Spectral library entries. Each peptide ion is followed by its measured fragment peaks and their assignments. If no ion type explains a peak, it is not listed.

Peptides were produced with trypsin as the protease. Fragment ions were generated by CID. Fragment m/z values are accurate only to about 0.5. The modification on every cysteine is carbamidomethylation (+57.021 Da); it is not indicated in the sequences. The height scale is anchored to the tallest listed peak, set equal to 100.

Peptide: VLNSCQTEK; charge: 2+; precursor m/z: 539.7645
-----
- 185.1;15.7 "a2"
- 213.2;14.6 "b2"
- 327.3;6.6 "b3"
- 377.2;8.8 "y3"
- 414.3;2.5 "b4"
- 665.4;15.8 "y5"
- 666.4;3.8 "y5 iso1"
- 702.3;3.0 "b6"
- 752.4;30.3 "y6"
- 753.4;9.5 "y6 iso1"
- 848.4;13.6 "y7-H2O"
- 849.4;15.8 "y7-NH3"
- 850.4;4.8 "y7-NH3 iso1"
- 866.4;100.0 "y7"
- 867.4;30.3 "y7 iso1"
- 915.4;3.1 "b8-NH3"
- 932.4;2.9 "b8"
- 979.5;4.7 "y8"
-----
Est. probability: 0.99

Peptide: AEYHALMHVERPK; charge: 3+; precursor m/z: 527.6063
-----
- 244.2;10.2 "y2"
- 364.2;12.0 "b3"
- 383.5;24.3 "y6^2"
- 541.0;62.3 "y9^2"
- 609.5;69.2 "y10^2"
- 611.5;15.1 "y5-NH3"
- 628.3;39.6 "y5"
- 629.3;11.0 "y5 iso1"
- 691.1;100.0 "y11^2"
- 755.6;9.9 "y12^2"
- 765.5;10.1 "y6"
- 816.4;14.6 "b7"
-----
Est. probability: 0.99

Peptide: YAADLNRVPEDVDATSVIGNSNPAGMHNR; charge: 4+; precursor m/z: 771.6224
-----
- 577.8;14.3 "y11^2"
- 614.4;4.6 "y5"
- 634.2;16.6 "y12^2"
- 782.4;8.2 "y7"
- 813.2;11.8 "y23^3 or y16^2"
- 871.1;19.7 "y17^2"
- 888.5;11.6 "y25^3"
- 903.4;16.4 "b8"
- 904.4;5.7 "b8 iso1"
- 950.9;100.0 "y27^3"
- 978.2;7.8 "y19^2"
- 1091.2;24.8 "y21^2"
-----
Est. probability: 0.99

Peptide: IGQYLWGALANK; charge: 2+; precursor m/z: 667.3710
-----
- 299.3;8.2 "b3"
- 332.3;7.8 "y3"
- 434.3;6.8 "a4"
- 445.3;16.3 "y4"
- 462.3;14.5 "b4"
- 463.3;5.9 "b4 iso1"
- 516.4;9.0 "y5"
- 573.4;94.3 "y6"
- 574.4;16.4 "y6 iso1"
- 575.4;20.3 "b5"
- 582.5;8.6 "y10^2"
- 744.4;7.7 "b6-NH3"
- 759.5;100.0 "y7"
- 760.5;27.2 "y7 iso1"
- 801.5;6.5 "b7-NH3"
- 872.6;40.2 "y8"
- 873.6;16.5 "y8 iso1"
- 889.6;7.3 "b8"
- 1002.6;8.4 "b9"
- 1035.6;27.8 "y9"
- 1036.6;12.4 "y9 iso1"
- 1073.6;7.1 "b10"
- 1187.6;7.9 "b11"
- 1220.7;6.4 "y11"
-----
Est. probability: 0.99